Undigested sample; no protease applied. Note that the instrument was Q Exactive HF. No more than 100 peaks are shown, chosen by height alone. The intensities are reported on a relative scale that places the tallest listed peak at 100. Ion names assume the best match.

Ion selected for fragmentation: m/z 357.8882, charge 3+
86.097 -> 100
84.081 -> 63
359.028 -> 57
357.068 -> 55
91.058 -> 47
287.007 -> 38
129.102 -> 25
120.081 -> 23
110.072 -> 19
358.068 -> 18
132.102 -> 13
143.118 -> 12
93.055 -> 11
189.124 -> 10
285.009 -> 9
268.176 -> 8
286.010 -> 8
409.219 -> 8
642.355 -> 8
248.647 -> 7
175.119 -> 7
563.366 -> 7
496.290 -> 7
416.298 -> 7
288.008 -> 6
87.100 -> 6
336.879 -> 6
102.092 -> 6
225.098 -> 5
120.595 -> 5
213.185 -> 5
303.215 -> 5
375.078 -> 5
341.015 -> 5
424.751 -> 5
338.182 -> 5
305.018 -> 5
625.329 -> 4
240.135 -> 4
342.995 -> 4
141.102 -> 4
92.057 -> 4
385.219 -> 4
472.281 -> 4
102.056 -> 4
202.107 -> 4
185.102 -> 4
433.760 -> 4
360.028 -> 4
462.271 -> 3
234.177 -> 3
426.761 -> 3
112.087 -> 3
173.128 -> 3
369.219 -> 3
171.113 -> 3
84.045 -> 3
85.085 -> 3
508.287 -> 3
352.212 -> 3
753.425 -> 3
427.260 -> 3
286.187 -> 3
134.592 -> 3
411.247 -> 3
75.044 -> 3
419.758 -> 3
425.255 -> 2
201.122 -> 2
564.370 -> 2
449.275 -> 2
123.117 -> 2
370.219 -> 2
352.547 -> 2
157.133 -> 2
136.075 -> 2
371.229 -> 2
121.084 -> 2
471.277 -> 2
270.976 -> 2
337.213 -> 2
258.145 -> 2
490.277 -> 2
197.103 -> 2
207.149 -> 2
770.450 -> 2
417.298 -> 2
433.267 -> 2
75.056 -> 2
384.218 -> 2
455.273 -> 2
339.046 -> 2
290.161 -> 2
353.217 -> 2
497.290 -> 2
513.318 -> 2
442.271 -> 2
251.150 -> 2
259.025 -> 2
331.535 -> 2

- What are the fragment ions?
  84.045 Imm-E-H2O, 84.081 Imm-K-NH3, 85.085 Imm-K-NH3 13C, 86.097 Imm-L/I, 87.100 Imm-L/I 13C, 102.056 Imm-E, 112.087 Imm-R-NH3, 132.102 y1, 134.592 b2-NH3^2+, 171.113 y2-H2O, 189.124 y2, 248.647 b4-NH3^2+, 268.176 b2-NH3, 352.212 p-NH3^3+, 352.547 p-NH3^3+ 13C, 353.217 int EKL-H2O, 371.229 int EKL, 385.219 int RLD, 433.267 b7-H2O^2+, 433.760 b7-NH3^2+, 442.271 b7^2+, 462.271 b8-NH3^2+, 472.281 y8^2+, 496.290 b4-NH3, 497.290 b4-NH3 13C, 513.318 b4, 625.329 b5-NH3, 642.355 b5, 753.425 b6-NH3, 770.450 b6

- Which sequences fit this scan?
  {"KRLDEKLGI": "99%"}